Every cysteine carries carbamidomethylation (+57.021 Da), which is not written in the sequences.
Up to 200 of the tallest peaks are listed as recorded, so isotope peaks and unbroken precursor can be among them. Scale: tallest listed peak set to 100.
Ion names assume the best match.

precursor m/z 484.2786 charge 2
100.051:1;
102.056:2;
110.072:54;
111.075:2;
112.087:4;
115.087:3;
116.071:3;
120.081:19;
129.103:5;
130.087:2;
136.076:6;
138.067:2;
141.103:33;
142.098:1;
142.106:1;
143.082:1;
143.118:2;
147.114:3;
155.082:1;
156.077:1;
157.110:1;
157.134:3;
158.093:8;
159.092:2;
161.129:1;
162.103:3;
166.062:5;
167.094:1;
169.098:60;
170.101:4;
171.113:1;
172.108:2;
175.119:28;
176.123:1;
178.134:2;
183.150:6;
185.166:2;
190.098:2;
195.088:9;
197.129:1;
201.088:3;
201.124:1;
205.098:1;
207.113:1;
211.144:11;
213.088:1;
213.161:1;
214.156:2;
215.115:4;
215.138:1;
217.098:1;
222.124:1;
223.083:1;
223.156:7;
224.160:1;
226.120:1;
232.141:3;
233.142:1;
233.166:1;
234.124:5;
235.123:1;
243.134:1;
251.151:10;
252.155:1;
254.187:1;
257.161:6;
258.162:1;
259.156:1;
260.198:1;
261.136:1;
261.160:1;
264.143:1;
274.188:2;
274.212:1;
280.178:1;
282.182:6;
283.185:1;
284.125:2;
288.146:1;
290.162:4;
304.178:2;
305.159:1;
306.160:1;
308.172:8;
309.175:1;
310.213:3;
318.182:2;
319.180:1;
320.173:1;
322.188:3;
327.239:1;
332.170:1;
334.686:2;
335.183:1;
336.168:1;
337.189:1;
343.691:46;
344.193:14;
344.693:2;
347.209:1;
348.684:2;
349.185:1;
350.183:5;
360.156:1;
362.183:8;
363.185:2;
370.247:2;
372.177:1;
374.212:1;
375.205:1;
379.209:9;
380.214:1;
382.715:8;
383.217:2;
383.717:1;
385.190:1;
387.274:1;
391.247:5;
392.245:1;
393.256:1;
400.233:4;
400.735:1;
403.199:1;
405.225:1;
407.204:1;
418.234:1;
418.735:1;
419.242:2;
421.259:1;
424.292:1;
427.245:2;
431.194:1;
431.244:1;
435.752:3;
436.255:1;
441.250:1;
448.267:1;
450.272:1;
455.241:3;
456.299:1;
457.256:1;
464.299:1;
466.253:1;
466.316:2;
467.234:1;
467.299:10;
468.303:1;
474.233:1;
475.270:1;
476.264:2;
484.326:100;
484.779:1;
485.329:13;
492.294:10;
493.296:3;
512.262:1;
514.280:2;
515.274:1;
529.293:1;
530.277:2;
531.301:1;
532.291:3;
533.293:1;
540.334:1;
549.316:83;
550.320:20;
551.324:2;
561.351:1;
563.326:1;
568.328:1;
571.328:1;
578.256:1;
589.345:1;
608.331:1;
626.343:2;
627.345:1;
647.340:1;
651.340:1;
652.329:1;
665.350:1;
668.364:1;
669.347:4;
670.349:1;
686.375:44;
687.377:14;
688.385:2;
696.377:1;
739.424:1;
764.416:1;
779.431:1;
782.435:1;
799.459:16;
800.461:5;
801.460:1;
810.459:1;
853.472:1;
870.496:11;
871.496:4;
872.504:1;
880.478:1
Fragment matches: 175.119 y1+ +R, 232.141 y2+ +G, 379.209 y3+ +F, 492.294 y4+ +L, 549.316 y5+ +G, 686.375 y6+ +H, 343.691 y6++, 799.459 y7+ +L, 400.233 y7++, 870.496 y8+ +A, 435.752 y8++, 169.098 b2+ +PA, 282.182 b3+ +L, 419.242 b4+ +H, 476.264 b5+ +G, 589.345 b6+ +L, 157.110 y1-H2O+, 158.093 y1-NH3+, 215.115 y2-NH3+, 362.183 y3-NH3+, 532.291 y5-NH3+, 669.347 y6-NH3+, 782.435 y7-NH3+, 853.472 y8-NH3+, 141.103 a2+, 254.187 a3+, 391.247 a4+, 448.267 a5+, 561.351 a6+, 475.270 p-H2O++, 143.118 internal GL-CO, 167.094 internal HG-CO, 171.113 internal GL, 195.088 internal HG, 205.098 internal FG, 223.156 internal LH-CO, 233.166 internal LF-CO, 251.151 internal LH, 261.160 internal LF, 308.172 internal LHG, 318.182 internal GLF, 322.188 internal ALH, 375.205 internal GLFG, 421.259 internal LHGL, 455.241 internal HGLF, 110.072 Imm-H, 112.087 Imm-R-NH3, 120.081 Imm-F, 111.075 Imm-H M+1, 142.106 a2+ M+1, 170.101 b2+ M+1, 176.123 y1+ M+1, 224.160 internal LH-CO M+1, 233.142 y2+ M+1, 252.155 internal LH M+1, 283.185 b3+ M+1, 309.175 internal LHG M+1, 344.193 y6++ M+1, 344.693 y6++ M+2, 363.185 y3-NH3+ M+1, 380.214 y3+ M+1, 400.735 y7++ M+1, 436.255 y8++ M+1, 493.296 y4+ M+1, 533.293 y5-NH3+ M+1, 550.320 y5+ M+1, 551.324 y5+ M+2, 670.349 y6-NH3+ M+1, 687.377 y6+ M+1, 688.385 y6+ M+2, 800.461 y7+ M+1, 801.460 y7+ M+2, 871.496 y8+ M+1, 872.504 y8+ M+2
Ranked matches: {"PALHGLFGR": "almost certain"}
Modifications: none; Elemental formula: C45H70N14O10; Monoisotopic mass: 966.5399 Da; Matched intensity: 67%; Cleavages seen: 8 of 8; From protein: Cytochrome c (cyc-1, P00048); Residues: 35-43; Species: Neurospora crassa; Precursor neutral mass: 966.543 Da; Peptide ends: one end was not made by the enzyme; Stretches of unproven order: none

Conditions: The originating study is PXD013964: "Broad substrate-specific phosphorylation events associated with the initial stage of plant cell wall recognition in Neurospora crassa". Source organism: Neurospora crassa. Recorded for this sample: strain: FGSC 2489; genotype: wild type; medium: Vogel's salts, pre-grown on 2% sucrose; treatment: cellobiose; dose: 0.5%; time: 2 minute. Peptides were produced with trypsin as the protease. Data were collected on Q Exactive.